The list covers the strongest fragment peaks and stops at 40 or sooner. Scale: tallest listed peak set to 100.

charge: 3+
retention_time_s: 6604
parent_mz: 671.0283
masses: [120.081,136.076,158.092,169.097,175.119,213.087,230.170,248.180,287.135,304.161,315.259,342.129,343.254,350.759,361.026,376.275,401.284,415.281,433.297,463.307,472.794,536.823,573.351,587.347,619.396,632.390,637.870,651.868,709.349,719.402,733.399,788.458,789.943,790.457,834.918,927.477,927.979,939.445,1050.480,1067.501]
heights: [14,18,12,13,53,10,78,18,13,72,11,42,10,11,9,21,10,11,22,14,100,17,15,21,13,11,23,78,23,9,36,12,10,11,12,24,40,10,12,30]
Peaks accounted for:
472.79: b_4++
230.17: tag ion
651.87: b_7++
304.16: y_2
175.12: y_1
733.40: b_8++
1067.50: y_8
709.35: y_5
587.35: b_6++
136.08: imm Y
536.82: b_5++
287.14: y_2-NH3
834.92: y_11++
158.09: y_1-NH3
1050.48: y_8-NH3
315.26: a_1
350.76: b_2++
415.28: b_3++
343.25: b_1
789.94: b_9++
939.45: y_7
Likeliest peptide: [+229.1629]-LK[+229.1629]EDQTEYLEER 99%
Molecular formula: C82[13C]8H145N19[15N]2O30
Monoisotopic mass: 2010.0675 Da
Error: -2.2 ppm
Explained intensity: 66%
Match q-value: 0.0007

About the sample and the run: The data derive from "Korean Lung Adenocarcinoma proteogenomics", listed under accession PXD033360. Sample species: Homo sapiens. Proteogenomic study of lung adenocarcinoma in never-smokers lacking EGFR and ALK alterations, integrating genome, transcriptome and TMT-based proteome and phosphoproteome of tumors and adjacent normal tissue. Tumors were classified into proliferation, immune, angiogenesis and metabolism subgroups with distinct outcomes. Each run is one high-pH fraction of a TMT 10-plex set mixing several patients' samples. Recorded for this sample: material: lung tissue; clinical group: never-smoker lung adenocarcinoma without EGFR or ALK alteration; extract: tryptic peptides, high-pH reversed-phase fraction, global proteome; fraction: 6. The digest was prepared with trypsin. Run on Q Exactive, fragmented with HCD.